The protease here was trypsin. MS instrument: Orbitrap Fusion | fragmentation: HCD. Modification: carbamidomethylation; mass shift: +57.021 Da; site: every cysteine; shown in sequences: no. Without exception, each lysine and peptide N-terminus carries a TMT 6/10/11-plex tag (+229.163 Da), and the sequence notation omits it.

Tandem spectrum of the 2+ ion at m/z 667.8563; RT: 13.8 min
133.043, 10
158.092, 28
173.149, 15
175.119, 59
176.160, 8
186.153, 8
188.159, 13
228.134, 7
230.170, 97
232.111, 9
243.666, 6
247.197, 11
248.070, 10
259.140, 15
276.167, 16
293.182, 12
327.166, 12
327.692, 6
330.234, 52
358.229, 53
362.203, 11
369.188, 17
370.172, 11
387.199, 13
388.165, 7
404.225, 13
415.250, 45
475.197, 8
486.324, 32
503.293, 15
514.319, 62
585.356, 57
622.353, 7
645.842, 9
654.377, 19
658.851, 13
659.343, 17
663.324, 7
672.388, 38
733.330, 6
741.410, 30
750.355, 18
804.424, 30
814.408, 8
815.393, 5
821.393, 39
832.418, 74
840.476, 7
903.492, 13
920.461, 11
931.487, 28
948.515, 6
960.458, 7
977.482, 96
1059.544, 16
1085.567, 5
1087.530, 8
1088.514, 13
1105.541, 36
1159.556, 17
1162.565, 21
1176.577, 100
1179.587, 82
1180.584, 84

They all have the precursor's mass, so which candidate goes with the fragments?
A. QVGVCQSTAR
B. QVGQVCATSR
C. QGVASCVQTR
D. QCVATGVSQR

QGVASCVQTR, listed as C.

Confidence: 99%
Labelled peaks:
m/z 230.170: cleaved tag
m/z 977.482: y(9)+
m/z 832.418: b(6)+
m/z 514.319: b(3)+
m/z 175.119: y(1)+
m/z 585.356: b(4)+
m/z 358.229: b(1)+
m/z 330.234: a(1)+
m/z 415.250: b(2)+
m/z 821.393: y(7)+
m/z 672.388: b(5)+
m/z 486.324: a(3)+
m/z 804.424: a(6)+
m/z 158.092: y(1)-NH3+
m/z 931.487: b(7)+
m/z 654.377: b(5)-H2O+
m/z 750.355: y(6)+
m/z 659.343: prec-NH3++
m/z 1059.544: b(8)+
m/z 276.167: y(2)+
m/z 259.140: y(2)-NH3+
m/z 503.293: y(4)+
m/z 658.851: prec-H2O++
m/z 404.225: y(3)+
m/z 903.492: a(7)+
m/z 387.199: y(3)-NH3+
m/z 920.461: y(8)+
m/z 248.070: internal SC
m/z 133.043: imm(C(cam))
m/z 475.197: internal SCVQ
m/z 814.408: b(6)-H2O+
m/z 388.165: internal CVQ
m/z 663.324: y(5)+
m/z 228.134: internal VQ
m/z 960.458: y(9)-NH3+
m/z 733.330: y(6)-NH3+
m/z 815.393: b(6)-NH3+